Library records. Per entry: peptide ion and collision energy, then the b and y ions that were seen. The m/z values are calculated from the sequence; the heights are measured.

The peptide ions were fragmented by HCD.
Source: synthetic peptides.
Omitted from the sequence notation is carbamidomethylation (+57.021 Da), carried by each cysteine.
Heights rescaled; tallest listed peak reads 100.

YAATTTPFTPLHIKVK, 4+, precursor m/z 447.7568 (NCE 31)
147.1128:40 y(1)
235.1077:70 b(2)
246.1812:25 y(2)
306.1448:30 b(3)
312.7132:18 y(5)²⁺
369.2552:5 y(6)²⁺
374.2762:21 y(3)
393.9131:97 y(10)³⁺
407.1925:13 b(4)
417.7816:81 y(7)²⁺
461.2783:22 y(12)³⁺
468.3055:58 y(8)²⁺
487.3603:35 y(4)
508.2402:5 b(5)
541.8397:31 y(9)²⁺
590.3661:82 y(10)²⁺
624.4191:43 y(5)
691.4138:3 y(12)²⁺
737.5032:14 y(6)
834.5560:100 y(7)
935.6036:38 y(8)
1082.6721:14 y(9)

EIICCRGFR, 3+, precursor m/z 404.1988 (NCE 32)
175.1190:15 y(1)
243.1339:1 b(2)
268.1586:2 y(4)²⁺
322.1874:4 y(2)
348.1739:16 y(5)²⁺
379.2088:9 y(3)
428.1893:100 y(6)²⁺
484.7313:69 y(7)²⁺
541.2733:3 y(8)²⁺

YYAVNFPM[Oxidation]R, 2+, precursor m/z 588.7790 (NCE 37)
175.1190:21 y(1)
327.1339:100 b(2)
398.1711:32 b(3)
419.2071:26 y(3)
566.2755:17 y(4)
680.3185:30 y(5)
779.3868:15 y(6)
850.4240:26 y(7)
1013.4873:4 y(8)

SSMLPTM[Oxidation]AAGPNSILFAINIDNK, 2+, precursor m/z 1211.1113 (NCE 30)
147.1128:6 y(1)
175.0713:3 b(2)
261.1557:49 y(2)
306.1118:50 b(3)
376.1827:51 y(3)
419.1959:16 b(4)
489.2667:18 y(4)
516.2487:3 b(5)
603.3097:100 y(5)
716.3937:57 y(6)
787.4308:69 y(7)
835.3688:11 b(8)
906.4059:11 b(9)
934.4993:59 y(8)
1002.0170:47 y(19)²⁺
1047.5834:57 y(9)
1058.5590:5 y(20)²⁺
1160.6674:9 y(10)
1247.6995:5 y(11)
1458.7952:35 y(13)
1515.8165:49 y(14)
1586.8536:24 y(15)
1657.8907:14 y(16)